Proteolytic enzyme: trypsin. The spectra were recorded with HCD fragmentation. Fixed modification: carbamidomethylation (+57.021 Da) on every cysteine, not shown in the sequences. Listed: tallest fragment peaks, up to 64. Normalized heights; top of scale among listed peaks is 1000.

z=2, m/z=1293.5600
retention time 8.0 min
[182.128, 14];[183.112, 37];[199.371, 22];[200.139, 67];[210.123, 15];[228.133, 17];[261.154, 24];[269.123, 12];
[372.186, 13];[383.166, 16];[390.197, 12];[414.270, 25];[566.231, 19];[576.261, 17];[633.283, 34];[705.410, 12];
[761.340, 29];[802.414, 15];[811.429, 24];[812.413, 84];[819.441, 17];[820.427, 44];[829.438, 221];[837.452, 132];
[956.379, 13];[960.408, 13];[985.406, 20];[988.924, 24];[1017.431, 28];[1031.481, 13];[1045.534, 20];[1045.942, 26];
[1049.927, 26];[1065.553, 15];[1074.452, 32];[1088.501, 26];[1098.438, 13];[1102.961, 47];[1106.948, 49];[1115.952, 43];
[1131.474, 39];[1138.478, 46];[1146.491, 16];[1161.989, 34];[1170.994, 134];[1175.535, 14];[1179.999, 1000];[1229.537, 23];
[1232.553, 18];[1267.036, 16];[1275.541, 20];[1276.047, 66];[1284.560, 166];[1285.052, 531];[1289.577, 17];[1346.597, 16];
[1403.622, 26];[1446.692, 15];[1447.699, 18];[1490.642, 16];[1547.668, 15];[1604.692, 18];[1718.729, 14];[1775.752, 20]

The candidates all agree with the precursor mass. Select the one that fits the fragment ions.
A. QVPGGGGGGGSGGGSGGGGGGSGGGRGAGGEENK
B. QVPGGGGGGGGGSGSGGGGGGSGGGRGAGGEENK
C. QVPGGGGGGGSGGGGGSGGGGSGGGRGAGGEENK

The peptide is QVPGGGGGGGSGGGGGSGGGGSGGGRGAGGEENK (C).

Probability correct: 99%
Assigned peaks: 1179.999 y32++ | 1285.052 prec-NH3++ | 1284.560 prec-H2O++ | 1170.994 y32-H2O++ | 200.139 a2+ | 1102.961 y30++ | 1131.474 y31++ | 633.283 y6+ | 1074.452 y29++ | 761.340 y8+ | 1017.431 y27++ | 1088.501 y12+ | 1045.942 y28++ | 1403.622 y17+ | 261.154 y2+ | 988.924 y26++ | 1229.537 y33++ | 1775.752 y23+ | 1604.692 y20+ | 1232.553 y14+ | 1289.577 y15+ | 228.133 b2+ | 576.261 y5+ | 1346.597 y16+ | 383.166 internal PGGGGG | 1490.642 y18+ | 210.123 b2-H2O+ | 1547.668 y19+ | 1175.535 y13+ | 1718.729 y22+ | 372.186 y3-H2O+ | 1031.481 y11+ | 960.408 y25++ | 269.123 internal PGGG | 390.197 y3+